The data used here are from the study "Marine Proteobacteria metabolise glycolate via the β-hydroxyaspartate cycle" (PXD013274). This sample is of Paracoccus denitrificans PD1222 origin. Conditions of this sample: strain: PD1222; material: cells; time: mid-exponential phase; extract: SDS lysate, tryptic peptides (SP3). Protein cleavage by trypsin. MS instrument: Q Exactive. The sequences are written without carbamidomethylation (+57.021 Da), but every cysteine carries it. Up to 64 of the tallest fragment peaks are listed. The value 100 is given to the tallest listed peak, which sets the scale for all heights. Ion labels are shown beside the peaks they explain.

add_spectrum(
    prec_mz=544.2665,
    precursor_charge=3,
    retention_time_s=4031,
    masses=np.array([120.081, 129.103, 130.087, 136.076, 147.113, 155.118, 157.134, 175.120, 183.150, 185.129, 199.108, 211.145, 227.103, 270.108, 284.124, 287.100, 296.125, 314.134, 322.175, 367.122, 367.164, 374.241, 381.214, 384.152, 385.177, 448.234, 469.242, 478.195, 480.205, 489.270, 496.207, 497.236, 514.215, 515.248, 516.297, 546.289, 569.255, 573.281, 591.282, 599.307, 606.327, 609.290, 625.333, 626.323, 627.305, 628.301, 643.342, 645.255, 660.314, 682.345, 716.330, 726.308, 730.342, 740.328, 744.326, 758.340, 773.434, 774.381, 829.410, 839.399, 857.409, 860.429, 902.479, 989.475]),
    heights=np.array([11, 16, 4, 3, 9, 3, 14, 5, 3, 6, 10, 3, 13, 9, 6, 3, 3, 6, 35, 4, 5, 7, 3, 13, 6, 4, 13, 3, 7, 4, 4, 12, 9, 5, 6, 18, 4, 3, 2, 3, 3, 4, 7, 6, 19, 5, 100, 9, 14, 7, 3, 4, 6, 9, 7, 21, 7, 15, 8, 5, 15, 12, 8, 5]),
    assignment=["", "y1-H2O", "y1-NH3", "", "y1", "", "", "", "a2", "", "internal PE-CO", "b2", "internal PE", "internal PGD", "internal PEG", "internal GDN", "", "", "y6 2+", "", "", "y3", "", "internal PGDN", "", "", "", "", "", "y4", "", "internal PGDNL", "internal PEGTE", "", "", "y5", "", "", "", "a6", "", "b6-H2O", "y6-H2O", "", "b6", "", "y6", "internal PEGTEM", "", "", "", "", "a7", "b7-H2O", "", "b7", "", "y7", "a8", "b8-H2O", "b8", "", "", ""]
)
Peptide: LPEGTEMVMPGDNLK
ID confidence: 99%
Chemical formula: C69H115N17O24S2
Calculated mass: 1629.7742 Da
Explained intensity: 66%
Backbone bonds with an ion: 9 of 14
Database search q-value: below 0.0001
Source protein: Elongation factor Tu (tuf1, A1B002)
Protein positions: 341-355
Protein's organism: Paracoccus denitrificans
Neutral mass: 1629.778 Da